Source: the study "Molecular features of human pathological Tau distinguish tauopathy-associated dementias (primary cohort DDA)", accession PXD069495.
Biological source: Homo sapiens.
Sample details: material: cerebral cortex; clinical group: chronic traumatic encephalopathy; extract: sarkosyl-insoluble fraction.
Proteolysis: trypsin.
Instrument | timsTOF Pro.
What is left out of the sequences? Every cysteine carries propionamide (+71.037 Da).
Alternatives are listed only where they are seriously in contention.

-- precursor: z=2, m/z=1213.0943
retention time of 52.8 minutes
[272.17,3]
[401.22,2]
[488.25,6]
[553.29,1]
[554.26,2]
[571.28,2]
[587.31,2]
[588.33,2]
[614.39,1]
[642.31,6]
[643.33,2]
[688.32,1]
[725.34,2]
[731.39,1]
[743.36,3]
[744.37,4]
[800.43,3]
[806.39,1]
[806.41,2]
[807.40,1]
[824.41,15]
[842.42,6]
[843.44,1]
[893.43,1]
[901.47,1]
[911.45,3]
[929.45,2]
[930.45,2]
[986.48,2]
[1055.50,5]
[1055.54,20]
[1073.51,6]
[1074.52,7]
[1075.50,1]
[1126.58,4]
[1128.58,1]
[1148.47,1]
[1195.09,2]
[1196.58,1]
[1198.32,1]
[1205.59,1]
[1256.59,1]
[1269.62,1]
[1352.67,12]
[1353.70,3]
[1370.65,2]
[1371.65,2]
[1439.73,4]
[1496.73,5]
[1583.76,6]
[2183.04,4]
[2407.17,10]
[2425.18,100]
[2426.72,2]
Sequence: ELQAEATVSGSPEAPGTNVVSEPR (99%)
Modified residues: none
Elemental formula: C101H165N29O40
Monoisotopic mass: 2424.1769 Da
Intensity explained: 83%
Backbone bonds with an ion: 16 of 23
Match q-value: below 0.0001
Taxon: Homo sapiens
Neutral mass: 2424.174 Da
Fragment matches: 272.17 [y2], 401.22 [y3], 488.25 [y4], 587.31 [y5], 800.43 [y7], 901.47 [y8], 1055.54 [y10], 1126.58 [y11], 1352.67 [y13], 1439.73 [y14], 1496.73 [y15], 1583.76 [y16], 2183.04 [y22], 571.28 [b5], 642.31 [b6], 743.36 [b7], 842.42 [b8], 929.45 [b9], 986.48 [b10], 1073.51 [b11], 1370.65 [b14], 725.34 [b7-H2O], 824.41 [b8-H2O], 911.45 [b9-H2O], 1055.50 [b11-H2O], 2425.18 [parent], 1074.52 [b11 isotope], 1371.65 [b14 isotope]